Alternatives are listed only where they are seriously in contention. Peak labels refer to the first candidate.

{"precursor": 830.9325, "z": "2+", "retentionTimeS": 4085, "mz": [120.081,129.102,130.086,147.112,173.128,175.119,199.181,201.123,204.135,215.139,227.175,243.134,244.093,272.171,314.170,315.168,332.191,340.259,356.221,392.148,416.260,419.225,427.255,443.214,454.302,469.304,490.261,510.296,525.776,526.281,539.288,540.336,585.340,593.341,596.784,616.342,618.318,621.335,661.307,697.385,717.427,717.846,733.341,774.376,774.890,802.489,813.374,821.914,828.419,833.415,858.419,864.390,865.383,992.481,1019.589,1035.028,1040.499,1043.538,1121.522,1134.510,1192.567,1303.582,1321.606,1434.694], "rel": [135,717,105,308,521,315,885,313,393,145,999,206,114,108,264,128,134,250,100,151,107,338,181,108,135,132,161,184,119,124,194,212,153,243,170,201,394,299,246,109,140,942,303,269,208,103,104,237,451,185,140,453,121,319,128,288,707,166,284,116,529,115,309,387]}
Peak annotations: y(1) +K = 147.11 | y(2) +G = 204.14 | y(3) +Q = 332.19 | y(4) +S = 419.23 | y(5) +A = 490.26 | y(7) +GA = 618.32 | y(8) +D = 733.34 | y(9) +M = 864.39 | y(10) +K = 992.48 | y(11) +E = 1121.52 | y(12) +A = 1192.57 | y(12) 2+ = 596.78 | y(13) +E = 1321.61 | y(13) 2+ = 661.31 | y(14) +L = 1434.69 | y(14) 2+ = 717.85 | y(15) 2+ +I = 774.38 | b(2) +II = 227.18 | b(3) +L = 340.26 | b(4) +E = 469.30 | b(5) +A = 540.34 | b(9) = 1043.54 | y(1)-H2O = 129.10 | y(1)-NH3 = 130.09 | y(3)-NH3 = 315.17 | y(13)-H2O = 1303.58 | a(2) = 199.18 | parent-H2O 2+ = 821.91 | internal-LE-CO = 215.14 | internal-LE = 243.13 | internal-DGA = 244.09 | internal-LEA = 314.17 | internal-ILEA = 427.26 | internal-LEAE = 443.21
Best candidate: IILEAEKMDGAASQGK
Confidence: 99%
PTMs: none | Molecular formula: C70H121N19O25S | Monoisotopic mass: 1659.8502 Da | Mass error: +0.2 ppm | Bonds covered: 14 of 15 | Species: Homo sapiens | Stretches of unproven order: G10-A11

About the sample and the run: The study covers Homo sapiens and Mus musculus. The protein sample was treated with trypsin for digestion. The experiment used Q Exactive as its mass spectrometer.